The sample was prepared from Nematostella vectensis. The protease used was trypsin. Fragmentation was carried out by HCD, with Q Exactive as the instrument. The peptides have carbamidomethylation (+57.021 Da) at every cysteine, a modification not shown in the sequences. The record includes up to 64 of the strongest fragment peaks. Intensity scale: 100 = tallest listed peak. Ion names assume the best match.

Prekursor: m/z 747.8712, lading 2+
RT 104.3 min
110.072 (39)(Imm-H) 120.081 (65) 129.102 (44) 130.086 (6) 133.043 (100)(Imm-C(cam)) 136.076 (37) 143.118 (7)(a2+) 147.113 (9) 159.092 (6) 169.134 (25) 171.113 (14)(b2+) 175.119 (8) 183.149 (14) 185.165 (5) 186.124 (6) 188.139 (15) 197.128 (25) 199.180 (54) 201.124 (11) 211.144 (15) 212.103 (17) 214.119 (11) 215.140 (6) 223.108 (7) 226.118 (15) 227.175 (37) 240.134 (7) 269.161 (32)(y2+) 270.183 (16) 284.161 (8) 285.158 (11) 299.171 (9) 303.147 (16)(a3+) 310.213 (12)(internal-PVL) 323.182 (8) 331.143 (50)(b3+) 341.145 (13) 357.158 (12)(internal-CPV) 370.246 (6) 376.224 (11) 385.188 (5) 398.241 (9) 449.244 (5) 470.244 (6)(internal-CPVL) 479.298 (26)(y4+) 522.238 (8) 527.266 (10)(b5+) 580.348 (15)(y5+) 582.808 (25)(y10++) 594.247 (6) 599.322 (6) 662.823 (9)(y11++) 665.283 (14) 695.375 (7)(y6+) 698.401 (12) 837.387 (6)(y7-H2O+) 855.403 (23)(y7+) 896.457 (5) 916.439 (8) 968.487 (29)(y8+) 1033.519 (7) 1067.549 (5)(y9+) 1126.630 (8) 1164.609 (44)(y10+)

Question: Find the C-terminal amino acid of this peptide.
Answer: Leucine or isoleucine, written L/I.

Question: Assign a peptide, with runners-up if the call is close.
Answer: LGCPVLCDTPLHI
Conf.: secure